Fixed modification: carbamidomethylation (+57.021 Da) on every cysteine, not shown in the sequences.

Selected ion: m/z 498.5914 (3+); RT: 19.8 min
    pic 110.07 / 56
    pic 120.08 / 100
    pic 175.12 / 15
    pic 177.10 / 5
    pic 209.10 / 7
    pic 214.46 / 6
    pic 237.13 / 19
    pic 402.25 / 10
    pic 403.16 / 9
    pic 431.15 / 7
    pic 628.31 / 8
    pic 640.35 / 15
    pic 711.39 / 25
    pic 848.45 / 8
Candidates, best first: {"QGDFVVHATHGIGR": "90%"}
Formula: C65H100N22O19 | Calculated monoisotopic mass: 1492.7535 Da | Matched intensity: 93% | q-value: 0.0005 | Protein match: Transcription-repair-coupling factor (mfd, A0AAD3ZZ97) | Protein positions: 502-515 | Residues whose order the peaks leave open: Q1-V6, T9-H10, G11-G13
Assigned peaks: imm. F (120.08), imm. H (110.07), y7 (711.39), int VH (237.13), y6 (640.35), y1 (175.12), y4 (402.25), b6-H2O (628.31), y8 (848.45), int HA (209.10), b4-NH3 (431.15)

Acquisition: The sample was taken from Microbacterium sp. The sample: strain: HG3. Proteins were digested with trypsin. Acquisition was done on Q Exactive HF.